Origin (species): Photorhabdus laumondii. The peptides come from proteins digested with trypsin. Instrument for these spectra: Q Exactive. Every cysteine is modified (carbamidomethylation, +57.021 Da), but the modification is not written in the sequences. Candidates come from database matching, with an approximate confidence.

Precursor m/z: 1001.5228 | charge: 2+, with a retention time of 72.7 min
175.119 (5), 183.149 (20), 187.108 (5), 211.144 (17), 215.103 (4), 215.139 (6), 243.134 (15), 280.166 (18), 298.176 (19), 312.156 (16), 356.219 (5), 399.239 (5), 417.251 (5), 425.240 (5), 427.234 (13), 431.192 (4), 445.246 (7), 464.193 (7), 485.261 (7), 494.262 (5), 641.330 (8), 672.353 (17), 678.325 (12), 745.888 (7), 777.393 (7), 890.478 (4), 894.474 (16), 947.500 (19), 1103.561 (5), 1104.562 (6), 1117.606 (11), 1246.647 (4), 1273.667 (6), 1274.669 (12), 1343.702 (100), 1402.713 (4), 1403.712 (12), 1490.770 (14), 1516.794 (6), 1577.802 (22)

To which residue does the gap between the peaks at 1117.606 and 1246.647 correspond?
Observed 129.041, residue mass 129.043, matched to glutamate (E).

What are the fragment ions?
y1	175.12
y3	464.19
y5	678.33
y6	777.39
y7	890.48
y8	947.50
y10	1117.61
y11	1246.65
y12	1343.70
y12^2	672.35
y13	1490.77
y13^2	745.89
y14	1577.80
y16^2	894.47
b2	215.10
b3	312.16
b4	425.24
b5-H2O	494.26
b6-H2O	641.33
a2	187.11
internal PI-CO	183.15
internal PI	211.14
internal TI	215.14
internal PIS-H2O	280.17
internal PIS	298.18
internal FPEG	431.19
internal PISF	445.25

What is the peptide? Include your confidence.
{"DVPISFPEGLGLVTICER": 0.99}
Apparently also in the isolation window: ELLEIEGLDEETIEVLR [z=2] - b2 243.13, b3 356.22, b4 485.26, y9 1103.56, y11 1273.67, y12 1402.71